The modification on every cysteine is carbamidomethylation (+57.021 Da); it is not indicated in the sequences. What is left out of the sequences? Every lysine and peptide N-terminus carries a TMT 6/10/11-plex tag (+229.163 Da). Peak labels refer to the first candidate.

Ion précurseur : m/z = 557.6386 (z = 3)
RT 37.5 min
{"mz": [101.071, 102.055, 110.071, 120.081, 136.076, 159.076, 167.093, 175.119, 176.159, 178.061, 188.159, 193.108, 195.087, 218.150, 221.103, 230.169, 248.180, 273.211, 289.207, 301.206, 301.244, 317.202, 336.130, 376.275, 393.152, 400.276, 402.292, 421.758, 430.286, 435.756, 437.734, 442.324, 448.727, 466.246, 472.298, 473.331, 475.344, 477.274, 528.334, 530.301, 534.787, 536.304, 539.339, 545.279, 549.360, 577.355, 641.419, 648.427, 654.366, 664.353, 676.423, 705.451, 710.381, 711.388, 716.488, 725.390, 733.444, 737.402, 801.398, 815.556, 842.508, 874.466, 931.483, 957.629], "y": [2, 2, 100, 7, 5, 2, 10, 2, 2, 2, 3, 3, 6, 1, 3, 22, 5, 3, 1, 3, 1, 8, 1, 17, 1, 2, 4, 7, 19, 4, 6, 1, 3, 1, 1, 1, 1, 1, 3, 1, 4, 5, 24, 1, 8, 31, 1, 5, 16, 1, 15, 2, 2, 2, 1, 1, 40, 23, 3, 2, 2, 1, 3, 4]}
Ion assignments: imm H = 110.07; imm F = 120.08; imm Y = 136.08; int(GH-CO) = 167.09; int(GH) = 195.09; intact tag = 230.17; a1 = 289.21; b1 = 317.20; y1 = 376.28; a2 = 402.29; b2 = 430.29; b6^2 = 435.76; parent-CH4SO^3 = 536.30; y2 = 539.34; a3 = 549.36; b3 = 577.36; a4 = 648.43; y3 = 654.37; b4 = 676.42; a5 = 705.45; b5 = 733.44; y4-CH4SO = 737.40; y4 = 801.40; y5-CH4SO = 874.47; y6-CH4SO = 931.48
Best match: SLFVGHM(+15.99)DYK [99%]
Mods: oxidation on M7 | Molecular formula: C71[13C]8H121N15[15N]2O20S | Calculated monoisotopic mass: 1669.8904 Da | Cleavages seen: 9 of 9 | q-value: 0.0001 | Source protein: GTP-binding protein 4 (GTPBP4, Q9BZE4) | Protein positions: 204-213

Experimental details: Species sampled: Homo sapiens. Experimental condition: strain: A549; material: cells; time: 3 days after transfection; medium: DMEM with 10% fetal calf serum; mixed conditions: siControl and siKMT9alpha knock-down, 4 replicates each. Proteins were proteolysed with trypsin. The instrument in this experiment was Q Exactive; ions were fragmented by HCD.